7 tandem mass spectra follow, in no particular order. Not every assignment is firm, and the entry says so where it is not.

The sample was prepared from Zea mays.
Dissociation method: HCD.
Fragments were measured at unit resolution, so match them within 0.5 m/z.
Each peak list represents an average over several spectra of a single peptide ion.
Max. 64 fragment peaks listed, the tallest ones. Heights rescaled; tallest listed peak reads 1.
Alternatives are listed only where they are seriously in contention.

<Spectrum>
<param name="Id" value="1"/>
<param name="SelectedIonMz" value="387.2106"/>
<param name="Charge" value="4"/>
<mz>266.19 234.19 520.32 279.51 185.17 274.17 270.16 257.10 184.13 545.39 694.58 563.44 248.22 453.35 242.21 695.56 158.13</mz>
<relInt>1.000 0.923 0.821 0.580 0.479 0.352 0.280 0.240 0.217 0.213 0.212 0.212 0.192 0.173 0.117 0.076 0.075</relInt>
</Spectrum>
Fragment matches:
694.58,y6
520.32,b5
266.19,y2-18
563.44,y5-18
695.56,y6 M+1
Top candidate: LHGPDMGGSIALIHK [60%]; something unlisted [40%]

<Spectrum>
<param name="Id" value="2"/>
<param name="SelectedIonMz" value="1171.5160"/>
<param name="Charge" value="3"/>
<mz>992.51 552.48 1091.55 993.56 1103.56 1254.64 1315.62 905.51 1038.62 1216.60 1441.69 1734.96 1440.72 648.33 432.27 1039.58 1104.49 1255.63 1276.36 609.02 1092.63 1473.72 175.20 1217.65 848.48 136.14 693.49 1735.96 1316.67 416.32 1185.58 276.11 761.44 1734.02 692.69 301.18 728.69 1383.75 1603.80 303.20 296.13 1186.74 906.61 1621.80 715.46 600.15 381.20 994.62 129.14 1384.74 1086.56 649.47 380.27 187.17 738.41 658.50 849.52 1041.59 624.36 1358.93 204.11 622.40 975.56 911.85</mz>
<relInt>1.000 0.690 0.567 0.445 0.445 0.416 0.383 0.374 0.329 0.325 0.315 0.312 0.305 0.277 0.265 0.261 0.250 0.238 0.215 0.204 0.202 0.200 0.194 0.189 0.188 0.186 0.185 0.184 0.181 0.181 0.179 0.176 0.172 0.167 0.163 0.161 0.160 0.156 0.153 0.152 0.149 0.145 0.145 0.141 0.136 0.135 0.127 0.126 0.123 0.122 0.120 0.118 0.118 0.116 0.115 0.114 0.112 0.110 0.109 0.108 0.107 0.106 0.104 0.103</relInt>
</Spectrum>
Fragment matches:
175.20,y1
303.20,y2
432.27,y3
648.33,y5
761.44,y6
381.20,y6(2+)
848.48,y7
905.51,y8
992.51,y9
1091.55,y10
1254.64,y11
1383.75,y12
1440.72,y13
1603.80,y14
624.36,b6
738.41,b7
1103.56,b10
552.48,b10(2+)
1216.60,b11
609.02,b11(2+)
1315.62,b12
658.50,b12(2+)
975.56,y9-17
1086.56,b10-17
1473.72,b14 or y26(2+)
136.14,Imm-Y
649.47,y5 M+1
849.52,y7 M+1
906.61,y8 M+1
993.56,y9 M+1
1092.63,y10 M+1
1104.49,b10 M+1
1217.65,b11 M+1
1255.63,y11 M+1
1316.67,b12 M+1
1384.74,y12 M+1
1441.69,y13 M+1
Top candidate: PGHFQGNSYDIVSAFQ(+0.98)C(+57.02)YGEYVSGSITDEQR [95%]

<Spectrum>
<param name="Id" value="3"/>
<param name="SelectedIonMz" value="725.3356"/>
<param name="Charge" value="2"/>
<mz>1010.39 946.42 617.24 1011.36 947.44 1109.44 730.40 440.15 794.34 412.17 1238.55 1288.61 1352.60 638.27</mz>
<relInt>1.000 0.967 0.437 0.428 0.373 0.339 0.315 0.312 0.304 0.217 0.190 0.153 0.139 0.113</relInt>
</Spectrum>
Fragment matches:
794.34,y7
1010.39,y9
1109.44,y10
1238.55,y11
1352.60,y12
440.15,b4
638.27,b6-18
412.17,a4
1011.36,y9 M+1
Top candidate: PNEVSEISM(+15.99)ANSR [90%]

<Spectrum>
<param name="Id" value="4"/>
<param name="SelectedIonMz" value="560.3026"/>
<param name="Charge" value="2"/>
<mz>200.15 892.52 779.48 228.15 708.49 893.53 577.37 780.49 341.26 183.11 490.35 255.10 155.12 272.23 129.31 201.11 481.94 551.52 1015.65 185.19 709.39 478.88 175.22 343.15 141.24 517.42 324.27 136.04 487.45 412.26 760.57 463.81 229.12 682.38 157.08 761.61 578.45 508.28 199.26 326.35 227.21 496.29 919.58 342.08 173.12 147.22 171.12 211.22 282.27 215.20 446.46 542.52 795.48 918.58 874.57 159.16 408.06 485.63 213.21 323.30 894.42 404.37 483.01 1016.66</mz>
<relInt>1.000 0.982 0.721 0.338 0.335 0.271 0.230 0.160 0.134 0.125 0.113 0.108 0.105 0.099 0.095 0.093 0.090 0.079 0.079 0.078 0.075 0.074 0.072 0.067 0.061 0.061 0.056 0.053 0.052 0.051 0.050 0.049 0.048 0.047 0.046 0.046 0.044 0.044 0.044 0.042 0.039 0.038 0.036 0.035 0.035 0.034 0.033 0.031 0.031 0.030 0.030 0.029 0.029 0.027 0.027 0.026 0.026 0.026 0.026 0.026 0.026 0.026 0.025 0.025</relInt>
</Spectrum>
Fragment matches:
175.22,y1
272.23,y2
343.15,y3
490.35,y4
577.37,y5
708.49,y6
779.48,y7
892.52,y8
228.15,b2
341.26,b3
412.26,b4
157.08,y1-18
255.10,y2-17
874.57,y8-18
211.22,b2-17
323.30,b3-18
324.27,b3-17
200.15,a2
578.45,y5 M+1
709.39,y6 M+1
780.49,y7 M+1
893.53,y8 M+1
Top candidate: NIIAMSFAPR [99%]

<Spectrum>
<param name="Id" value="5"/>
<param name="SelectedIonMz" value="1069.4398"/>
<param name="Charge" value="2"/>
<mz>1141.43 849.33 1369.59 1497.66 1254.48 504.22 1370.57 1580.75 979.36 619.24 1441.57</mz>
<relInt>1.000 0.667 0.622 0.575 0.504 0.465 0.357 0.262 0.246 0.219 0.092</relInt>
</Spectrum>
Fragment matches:
504.22,y4
619.24,y5
849.33,y7
1141.43,y9
1254.48,y10
1369.59,y11
1497.66,y13
979.36,b9-18
1370.57,y11 M+1
Top candidate: NTM(+15.99)MM(+15.99)GADLYETEDEISR [35%]; NTM(+15.99)M(+15.99)MGADLYETEDEISR [30%]; NTMM(+15.99)M(+15.99)GADLYETEDEISR [20%]

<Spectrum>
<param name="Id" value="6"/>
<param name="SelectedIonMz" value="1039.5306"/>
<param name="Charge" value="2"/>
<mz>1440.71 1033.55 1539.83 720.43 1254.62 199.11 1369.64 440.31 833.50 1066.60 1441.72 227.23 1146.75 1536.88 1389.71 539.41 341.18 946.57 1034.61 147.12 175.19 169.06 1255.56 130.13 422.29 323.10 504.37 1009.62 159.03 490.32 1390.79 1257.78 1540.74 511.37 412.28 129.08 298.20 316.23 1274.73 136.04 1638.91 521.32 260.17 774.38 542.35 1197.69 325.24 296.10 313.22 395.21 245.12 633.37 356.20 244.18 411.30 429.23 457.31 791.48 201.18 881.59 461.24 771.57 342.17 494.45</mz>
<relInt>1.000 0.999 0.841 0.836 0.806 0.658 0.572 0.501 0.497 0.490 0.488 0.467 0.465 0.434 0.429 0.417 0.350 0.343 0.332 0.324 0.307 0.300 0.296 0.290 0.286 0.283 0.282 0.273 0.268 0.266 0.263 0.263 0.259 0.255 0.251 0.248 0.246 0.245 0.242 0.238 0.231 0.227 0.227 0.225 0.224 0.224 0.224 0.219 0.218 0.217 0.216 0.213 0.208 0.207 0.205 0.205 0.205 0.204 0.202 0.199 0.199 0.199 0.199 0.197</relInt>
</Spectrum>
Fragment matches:
147.12,y1
260.17,y2
504.37,y4
633.37,y5
720.43,y6
833.50,y7
946.57,y8
1033.55,y9
1146.75,y10
1274.73,y11
1389.71,y12
1536.88,y13
227.23,b2
356.20,b3
542.35,b5
129.08,y1-18
130.13,y1-17
1257.78,y11-17
199.11,a2
1034.61,y9 M+1
1390.79,y12 M+1
Top candidate: LLEDAFDQLSLLSEEDLK [99%]

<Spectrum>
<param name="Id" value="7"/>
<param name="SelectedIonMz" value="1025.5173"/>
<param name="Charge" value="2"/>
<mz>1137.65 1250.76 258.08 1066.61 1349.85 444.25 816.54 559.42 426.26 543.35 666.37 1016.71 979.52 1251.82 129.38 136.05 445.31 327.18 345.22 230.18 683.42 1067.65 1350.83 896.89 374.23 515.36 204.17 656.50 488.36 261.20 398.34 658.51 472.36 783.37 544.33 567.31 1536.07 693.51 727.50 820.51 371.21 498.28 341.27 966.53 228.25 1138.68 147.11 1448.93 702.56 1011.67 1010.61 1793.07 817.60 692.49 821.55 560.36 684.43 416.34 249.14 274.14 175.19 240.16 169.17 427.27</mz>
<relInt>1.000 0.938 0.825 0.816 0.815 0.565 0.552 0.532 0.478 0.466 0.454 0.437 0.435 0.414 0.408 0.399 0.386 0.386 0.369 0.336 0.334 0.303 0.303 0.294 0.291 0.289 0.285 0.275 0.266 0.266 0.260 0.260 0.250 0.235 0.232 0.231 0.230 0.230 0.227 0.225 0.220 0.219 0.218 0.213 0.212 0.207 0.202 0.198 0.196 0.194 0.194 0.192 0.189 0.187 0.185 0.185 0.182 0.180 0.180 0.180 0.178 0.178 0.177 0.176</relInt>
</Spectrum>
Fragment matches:
147.11,y1
261.20,y2
374.23,y3
488.36,y4
559.42,y5
658.51,y6
816.54,y8
979.52,y9
1066.61,y10
1137.65,y11
1250.76,y12
1349.85,y13
1448.93,y14
1536.07,y15
1793.07,y17
896.89,y17(2+)
258.08,b2
515.36,b4
240.16,b2-18
498.28,b4-17
683.42,b6-18
783.37,b7-17
966.53,b9-18
230.18,a2
327.18,a3
1016.71,parent-18(2+)
136.05,Imm-Y
560.36,y5 M+1
684.43,b6-18 M+1
817.60,y8 M+1
1067.65,y10 M+1
1138.68,y11 M+1
1251.82,y12 M+1
1350.83,y13 M+1
Top candidate: QEPC(+57.02)SVVLASYGTVANLNK [99%]